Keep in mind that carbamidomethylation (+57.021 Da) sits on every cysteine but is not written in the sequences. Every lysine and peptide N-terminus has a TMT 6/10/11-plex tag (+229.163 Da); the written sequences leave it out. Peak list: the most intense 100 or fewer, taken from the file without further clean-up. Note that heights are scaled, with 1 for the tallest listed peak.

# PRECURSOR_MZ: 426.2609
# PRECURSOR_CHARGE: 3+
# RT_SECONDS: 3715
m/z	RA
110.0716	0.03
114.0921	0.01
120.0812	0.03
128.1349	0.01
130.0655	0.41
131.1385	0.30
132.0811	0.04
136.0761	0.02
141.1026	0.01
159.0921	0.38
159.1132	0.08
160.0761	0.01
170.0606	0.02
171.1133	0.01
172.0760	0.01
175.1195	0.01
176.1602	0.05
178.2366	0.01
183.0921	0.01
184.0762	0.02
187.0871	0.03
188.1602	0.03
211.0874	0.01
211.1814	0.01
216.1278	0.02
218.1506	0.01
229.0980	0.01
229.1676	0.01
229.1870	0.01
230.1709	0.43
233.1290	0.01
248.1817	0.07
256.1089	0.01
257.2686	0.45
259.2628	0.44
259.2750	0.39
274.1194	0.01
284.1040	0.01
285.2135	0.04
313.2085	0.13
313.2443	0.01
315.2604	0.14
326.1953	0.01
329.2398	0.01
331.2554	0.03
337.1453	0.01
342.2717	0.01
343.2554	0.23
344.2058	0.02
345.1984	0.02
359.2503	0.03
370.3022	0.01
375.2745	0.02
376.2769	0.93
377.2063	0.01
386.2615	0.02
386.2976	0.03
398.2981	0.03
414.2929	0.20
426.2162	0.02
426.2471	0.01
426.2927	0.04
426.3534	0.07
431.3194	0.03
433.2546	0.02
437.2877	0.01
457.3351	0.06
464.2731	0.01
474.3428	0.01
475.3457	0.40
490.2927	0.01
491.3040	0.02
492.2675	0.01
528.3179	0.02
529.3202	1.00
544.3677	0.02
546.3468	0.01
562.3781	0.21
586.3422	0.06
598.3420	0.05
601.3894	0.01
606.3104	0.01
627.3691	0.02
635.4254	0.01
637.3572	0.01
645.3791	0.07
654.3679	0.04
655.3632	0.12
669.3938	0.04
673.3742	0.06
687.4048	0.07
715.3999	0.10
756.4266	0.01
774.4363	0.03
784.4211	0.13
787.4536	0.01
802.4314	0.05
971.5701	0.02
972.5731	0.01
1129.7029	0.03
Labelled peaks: 376.2769: y1; 475.3457: y2; 562.3781: y3; 343.2554: b1; 414.2929: b2; 529.3202: b3; 715.3999: b4; 802.4314: b5; 359.2503: y1-NH3; 457.3351: y2-H2O; 544.3677: y3-H2O; 784.4211: b5-H2O; 315.2604: a1; 386.2976: a2; 687.4048: a4; 774.4363: a5; 256.1089: int. WS-H2O; 274.1194: int. WS; 159.0921: Imm-W; 230.1709: intact tag; 128.1349: reporter ion; 131.1385: reporter ion
Proposed sequence: IADWSVK
Confidence: very high
Mods: only the fixed ones; Calculated monoisotopic mass: 1275.7593 Da; Bonds covered: 6 of 6; From protein: Sporulenol synthase (sqhC, Q796C3); Location: 349-355; Species: Bacillus subtilis; Neutral mass: 1275.761 Da

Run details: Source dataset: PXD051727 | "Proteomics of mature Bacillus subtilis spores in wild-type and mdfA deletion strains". Material from Bacillus subtilis PY79 was analysed. Experimental condition: strain: PY79; material: mature spores; extract: high pH reversed-phase peptide fraction; fraction: 6. Digestion enzyme: trypsin. Measurements were performed with Orbitrap Fusion as the instrument.